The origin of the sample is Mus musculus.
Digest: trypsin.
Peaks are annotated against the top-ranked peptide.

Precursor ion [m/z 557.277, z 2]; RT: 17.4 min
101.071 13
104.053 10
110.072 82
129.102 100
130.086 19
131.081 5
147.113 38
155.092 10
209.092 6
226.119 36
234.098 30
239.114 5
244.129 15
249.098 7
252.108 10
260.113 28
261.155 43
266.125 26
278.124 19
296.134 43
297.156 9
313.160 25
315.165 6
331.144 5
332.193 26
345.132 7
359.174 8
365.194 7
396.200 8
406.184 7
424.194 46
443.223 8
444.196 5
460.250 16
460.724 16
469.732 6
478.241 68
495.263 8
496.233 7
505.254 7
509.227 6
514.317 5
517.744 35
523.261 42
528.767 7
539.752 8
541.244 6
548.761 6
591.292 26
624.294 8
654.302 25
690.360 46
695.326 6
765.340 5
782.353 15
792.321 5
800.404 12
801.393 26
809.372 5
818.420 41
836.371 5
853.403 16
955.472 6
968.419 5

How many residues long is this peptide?
A total of 10 residues.

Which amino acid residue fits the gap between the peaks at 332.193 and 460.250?
The residue matching the gap of 128.057 is glutamine (Q), residue mass 128.059.

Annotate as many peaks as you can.
147.11 [y_1], 261.16 [y_2], 332.19 [y_3], 460.25 [y_4], 591.29 [y_5], 690.36 [y_6], 818.42 [y_7], 955.47 [y_8], 478.24 [y_8^2+], 528.77 [y_9^2+], 296.13 [b_3], 424.19 [b_4], 523.26 [b_5], 654.30 [b_6], 782.35 [b_7], 853.40 [b_8], 129.10 [y_1-H2O], 130.09 [y_1-NH3], 244.13 [y_2-NH3], 315.17 [y_3-NH3], 443.22 [y_4-NH3], 801.39 [y_7-NH3], 469.73 [y_8-NH3^2+], 278.12 [b_3-H2O], 406.18 [b_4-H2O], 505.25 [b_5-H2O], 765.34 [b_7-NH3], 836.37 [b_8-NH3], 131.08 [a_2], 396.20 [a_4], 495.26 [a_5], 548.76 [precursor-NH3^2+], 239.11 [int. TH], 266.13 [int. HQ], 331.14 [int. MQA], 359.17 [int. QVM], 365.19 [int. HQV], 496.23 [int. HQVM], 101.07 [immonium Q], 104.05 [immonium M], 110.07 [immonium H]

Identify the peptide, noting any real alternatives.
GTHQVMQANK
Match confidence: 0.99

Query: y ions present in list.
y1, y2, y3, y4, y5, y6, y7, y8 and y9.

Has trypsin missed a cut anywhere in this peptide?
It has none.